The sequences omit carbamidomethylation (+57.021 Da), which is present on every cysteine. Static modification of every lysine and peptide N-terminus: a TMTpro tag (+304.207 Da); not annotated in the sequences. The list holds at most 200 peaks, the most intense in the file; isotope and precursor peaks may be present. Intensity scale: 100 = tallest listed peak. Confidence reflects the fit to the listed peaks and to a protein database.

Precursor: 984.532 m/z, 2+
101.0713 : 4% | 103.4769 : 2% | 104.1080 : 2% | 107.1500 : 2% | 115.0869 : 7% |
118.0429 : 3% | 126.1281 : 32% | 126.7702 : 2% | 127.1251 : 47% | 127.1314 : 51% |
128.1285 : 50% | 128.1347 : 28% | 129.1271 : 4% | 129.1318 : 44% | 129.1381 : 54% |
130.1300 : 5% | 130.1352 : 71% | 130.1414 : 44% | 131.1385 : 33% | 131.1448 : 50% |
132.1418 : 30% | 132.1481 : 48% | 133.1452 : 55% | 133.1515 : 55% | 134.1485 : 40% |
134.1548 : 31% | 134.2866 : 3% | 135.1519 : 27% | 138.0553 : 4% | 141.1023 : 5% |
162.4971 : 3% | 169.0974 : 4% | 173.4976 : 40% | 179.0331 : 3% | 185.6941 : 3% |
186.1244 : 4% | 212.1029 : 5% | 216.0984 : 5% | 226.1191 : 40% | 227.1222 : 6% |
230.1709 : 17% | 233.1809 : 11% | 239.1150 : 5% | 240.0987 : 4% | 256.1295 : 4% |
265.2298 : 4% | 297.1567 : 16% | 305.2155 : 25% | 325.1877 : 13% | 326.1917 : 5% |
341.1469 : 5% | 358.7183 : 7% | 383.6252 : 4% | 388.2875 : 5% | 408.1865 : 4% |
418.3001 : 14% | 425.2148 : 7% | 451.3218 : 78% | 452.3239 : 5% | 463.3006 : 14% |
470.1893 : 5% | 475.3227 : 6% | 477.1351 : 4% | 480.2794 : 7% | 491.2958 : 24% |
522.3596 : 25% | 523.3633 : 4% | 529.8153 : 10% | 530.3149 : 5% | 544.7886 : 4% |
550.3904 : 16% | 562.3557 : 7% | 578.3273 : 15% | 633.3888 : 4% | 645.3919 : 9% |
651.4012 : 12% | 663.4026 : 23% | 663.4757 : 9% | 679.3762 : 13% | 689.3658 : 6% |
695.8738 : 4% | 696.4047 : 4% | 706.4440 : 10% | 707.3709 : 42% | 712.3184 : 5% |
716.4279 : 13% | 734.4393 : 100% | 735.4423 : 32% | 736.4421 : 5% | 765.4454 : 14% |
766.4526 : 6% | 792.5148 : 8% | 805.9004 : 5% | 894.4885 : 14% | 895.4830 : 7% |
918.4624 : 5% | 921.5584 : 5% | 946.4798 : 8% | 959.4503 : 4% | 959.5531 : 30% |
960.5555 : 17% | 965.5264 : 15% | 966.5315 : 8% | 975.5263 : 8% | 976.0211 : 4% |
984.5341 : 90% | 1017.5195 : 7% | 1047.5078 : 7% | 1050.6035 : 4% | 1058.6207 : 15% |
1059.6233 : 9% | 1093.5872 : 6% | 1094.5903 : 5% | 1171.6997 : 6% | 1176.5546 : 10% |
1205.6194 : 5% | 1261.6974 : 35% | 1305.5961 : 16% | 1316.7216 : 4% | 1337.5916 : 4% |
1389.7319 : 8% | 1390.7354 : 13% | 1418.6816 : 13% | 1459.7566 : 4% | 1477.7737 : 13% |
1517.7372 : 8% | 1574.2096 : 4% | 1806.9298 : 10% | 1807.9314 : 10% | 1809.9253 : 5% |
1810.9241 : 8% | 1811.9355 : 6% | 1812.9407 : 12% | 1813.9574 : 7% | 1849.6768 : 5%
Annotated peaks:
m/z 451.3218: y1 +K
m/z 550.3904: y2 +V
m/z 663.4757: y3 +L
m/z 792.5148: y4 +E
m/z 921.5584: y5 +E
m/z 1050.6035: y6 +E
m/z 1261.6974: y8 +PN
m/z 1390.7354: y9 +E
m/z 695.8738: y9++
m/z 1477.7737: y10 +S
m/z 491.2958: b1 +W
m/z 578.3273: b2 +S
m/z 707.3709: b3 +E
m/z 918.4624: b5 +PN
m/z 1047.5078: b6 +E
m/z 1176.5546: b7 +E
m/z 1305.5961: b8 +E
m/z 1418.6816: b9 +L
m/z 1517.7372: b10 +V
m/z 1459.7566: y10-H2O
m/z 689.3658: b3-H2O
m/z 463.3006: a1
m/z 679.3762: a3
m/z 975.5263: parent-H2O++
m/z 984.5341: parent++
m/z 341.1469: internal EPN
m/z 470.1893: internal EPNE
m/z 712.3184: internal PNEEEL
m/z 305.2155: tag ion
m/z 126.1281: reporter ion
m/z 127.1251: reporter ion
m/z 127.1314: reporter ion
m/z 128.1285: reporter ion
m/z 128.1347: reporter ion
m/z 129.1271: reporter ion
m/z 129.1318: reporter ion
m/z 129.1381: reporter ion
m/z 130.1300: reporter ion
m/z 130.1352: reporter ion
m/z 130.1414: reporter ion
m/z 131.1385: reporter ion
m/z 131.1448: reporter ion
m/z 132.1418: reporter ion
m/z 132.1481: reporter ion
m/z 133.1452: reporter ion
m/z 133.1515: reporter ion
m/z 134.1485: reporter ion
m/z 134.1548: reporter ion
m/z 135.1519: reporter ion
m/z 452.3239: y1 13C
m/z 976.0211: parent-H2O++ 13C
Candidate: WSEPNEEELVK
Assignment confidence: 99%
Modified residues: only the fixed ones
Intensity explained: 62%
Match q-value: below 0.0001
Taxon: Mus musculus
Residues whose order the peaks leave open: P4-N5
Probably mixed in: LGSTAPQVLNTSSPAQQAENEAK (3+), giving b2 475.3227, y2 522.3596, b3 562.3557, y3 651.4012, b4 663.4026, b5 734.4393, y4 765.4454, y5 894.4885, b7 959.5531, y6 965.5264, b8 1058.6207, y7 1093.5872, b9 1171.6997, y10 1389.7319

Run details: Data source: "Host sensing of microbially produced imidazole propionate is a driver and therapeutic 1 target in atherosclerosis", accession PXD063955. Biological source: Mus musculus. Enzyme: trypsin. Instrument = Orbitrap Fusion; fragmentation = HCD.